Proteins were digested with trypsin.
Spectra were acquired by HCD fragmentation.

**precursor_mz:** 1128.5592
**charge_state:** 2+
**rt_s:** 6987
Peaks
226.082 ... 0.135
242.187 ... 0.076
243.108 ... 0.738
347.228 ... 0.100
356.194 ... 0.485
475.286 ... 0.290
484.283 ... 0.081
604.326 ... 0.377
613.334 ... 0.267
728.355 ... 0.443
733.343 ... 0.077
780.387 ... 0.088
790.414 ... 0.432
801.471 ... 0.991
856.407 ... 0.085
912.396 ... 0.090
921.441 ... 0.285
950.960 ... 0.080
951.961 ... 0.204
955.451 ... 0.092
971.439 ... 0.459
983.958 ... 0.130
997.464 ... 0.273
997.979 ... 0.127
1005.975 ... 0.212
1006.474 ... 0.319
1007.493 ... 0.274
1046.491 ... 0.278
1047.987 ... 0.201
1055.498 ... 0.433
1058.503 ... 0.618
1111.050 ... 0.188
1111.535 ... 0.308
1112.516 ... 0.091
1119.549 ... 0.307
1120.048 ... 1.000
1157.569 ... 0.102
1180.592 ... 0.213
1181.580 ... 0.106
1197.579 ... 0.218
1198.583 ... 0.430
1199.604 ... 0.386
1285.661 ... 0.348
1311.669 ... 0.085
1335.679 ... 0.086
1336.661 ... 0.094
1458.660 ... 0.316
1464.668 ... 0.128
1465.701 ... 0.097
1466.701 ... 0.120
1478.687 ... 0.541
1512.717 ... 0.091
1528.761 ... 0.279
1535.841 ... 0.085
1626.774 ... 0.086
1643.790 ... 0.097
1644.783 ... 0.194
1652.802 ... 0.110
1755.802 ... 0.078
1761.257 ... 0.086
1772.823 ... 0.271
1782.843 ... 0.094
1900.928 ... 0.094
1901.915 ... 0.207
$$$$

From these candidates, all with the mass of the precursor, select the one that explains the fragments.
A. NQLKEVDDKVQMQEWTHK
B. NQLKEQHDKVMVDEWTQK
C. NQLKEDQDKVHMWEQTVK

Result: C, NQLKEDQDKVHMWEQTVK.

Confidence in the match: 0.99
Fragment ions: 347.228 y3 | 475.286 y4 | 604.326 y5 | 790.414 y6 | 921.441 y7 | 1058.503 y8 | 1157.569 y9 | 1285.661 y10 | 1528.761 y12 | 1643.790 y13 | 1772.823 y14 | 1900.928 y15 | 950.960 y15^2 | 1007.493 y16^2 | 243.108 b2 | 356.194 b3 | 484.283 b4 | 613.334 b5 | 728.355 b6 | 856.407 b7 | 971.439 b8 | 1198.583 b10 | 1335.679 b11 | 1466.701 b12 | 1652.802 b13 | 955.451 b15^2 | 1005.975 b16^2 | 1055.498 b17^2 | 1626.774 y13-NH3 | 1755.802 y14-NH3 | 226.082 b2-NH3 | 1180.592 b10-H2O | 1181.580 b10-NH3 | 997.464 b16-NH3^2 | 1046.491 b17-H2O^2 | 1119.549 parent-H2O^2 | 1120.048 parent-NH3^2 | 242.187 int LK | 1006.474 b16^2+i